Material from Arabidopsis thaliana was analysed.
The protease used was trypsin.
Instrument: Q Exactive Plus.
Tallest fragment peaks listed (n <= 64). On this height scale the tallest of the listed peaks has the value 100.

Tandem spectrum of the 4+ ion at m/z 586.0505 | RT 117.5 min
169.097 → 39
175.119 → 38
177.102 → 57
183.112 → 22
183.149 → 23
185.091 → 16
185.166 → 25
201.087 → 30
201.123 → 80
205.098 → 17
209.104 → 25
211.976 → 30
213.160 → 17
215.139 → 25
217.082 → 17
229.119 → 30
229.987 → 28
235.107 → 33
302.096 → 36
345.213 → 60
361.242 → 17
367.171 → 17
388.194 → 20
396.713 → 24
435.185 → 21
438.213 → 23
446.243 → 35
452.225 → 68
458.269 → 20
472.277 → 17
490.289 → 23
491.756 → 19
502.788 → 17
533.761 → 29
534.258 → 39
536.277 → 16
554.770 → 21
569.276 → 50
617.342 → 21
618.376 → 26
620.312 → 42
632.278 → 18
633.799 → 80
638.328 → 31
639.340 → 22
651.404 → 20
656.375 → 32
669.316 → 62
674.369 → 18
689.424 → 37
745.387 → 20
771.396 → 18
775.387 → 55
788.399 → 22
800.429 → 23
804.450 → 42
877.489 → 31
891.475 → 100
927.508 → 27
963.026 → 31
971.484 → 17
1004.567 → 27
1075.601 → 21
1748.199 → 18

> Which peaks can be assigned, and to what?
y3+ 361.24, y4+ 490.29, y5+ 618.38, y6+ 689.42, y6++ 345.21, y7+ 804.45, y8+ 891.48, y8++ 446.24, y9+ 1004.57, y9++ 502.79, y10+ 1075.60, b4+ 367.17, b5+ 438.21, b7+ 638.33, b8+ 775.39, b8++ 388.19, b9++ 452.23, b10++ 533.76, b11++ 569.28, b12++ 633.80, b13++ 669.32, y4-H2O+ 472.28, b7-H2O+ 620.31, int. SL-H2O 183.11, int. AE 201.09, int. SL 201.12, int. AH 209.10, int. TI 215.14, int. YA 235.11, int. YAEA 435.19

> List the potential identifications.
- SAAHASLHQYAEALSDAKETIK | 0.99

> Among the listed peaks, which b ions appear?
b4, b5, b7, b8, b9, b10, b11, b12 and b13.

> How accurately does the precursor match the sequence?
A theoretical m/z of 586.0500 puts the error at +0.8 ppm.

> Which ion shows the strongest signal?
m/z: 891.475 | Ion: y8+ | Description: the last 8 residues (SDAKETIK), charge 1+

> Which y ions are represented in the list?
y3, y4, y5, y6, y7, y8, y9 and y10.